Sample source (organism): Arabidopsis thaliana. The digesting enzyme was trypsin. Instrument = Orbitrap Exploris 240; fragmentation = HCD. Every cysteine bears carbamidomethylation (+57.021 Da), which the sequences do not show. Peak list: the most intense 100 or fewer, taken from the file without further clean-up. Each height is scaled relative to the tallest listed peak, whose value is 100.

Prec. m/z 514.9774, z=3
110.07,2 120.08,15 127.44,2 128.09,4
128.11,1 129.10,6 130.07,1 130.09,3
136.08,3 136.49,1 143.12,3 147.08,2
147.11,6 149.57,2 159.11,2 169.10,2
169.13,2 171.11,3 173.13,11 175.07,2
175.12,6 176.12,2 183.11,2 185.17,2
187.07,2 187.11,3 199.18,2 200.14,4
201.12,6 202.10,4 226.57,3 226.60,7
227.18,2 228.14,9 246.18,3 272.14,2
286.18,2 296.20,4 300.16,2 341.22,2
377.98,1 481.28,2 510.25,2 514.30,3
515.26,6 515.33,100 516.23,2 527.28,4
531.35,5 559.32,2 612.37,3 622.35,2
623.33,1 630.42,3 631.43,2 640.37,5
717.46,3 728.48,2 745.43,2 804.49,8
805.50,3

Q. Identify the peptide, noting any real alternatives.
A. INIEGIVSSVSVVVK (99%)

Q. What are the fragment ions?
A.
* 129.10 = y1-H2O
* 130.09 = y1-NH3
* 147.11 = y1
* 173.13 = y3^2
* 200.14 = a2
* 228.14 = b2
* 246.18 = y2
* 286.18 = int VSV
* 341.22 = b3
* 510.25 = b5-NH3
* 527.28 = b5
* 531.35 = y5
* 612.37 = a6
* 622.35 = b6-H2O
* 623.33 = b6-NH3
* 630.42 = y6
* 640.37 = b6
* 717.46 = y7
* 804.49 = y8

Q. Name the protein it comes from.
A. Phosphatidylglycerophosphate phosphatase 1, chloroplastic/mitochondrial (PGPP1, Q9LXR9), residues 137 to 151; number of other genes with the same peptide: 1.

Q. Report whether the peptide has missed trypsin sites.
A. None present.

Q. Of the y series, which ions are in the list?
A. y1, y2, y3, y5, y6, y7 and y8.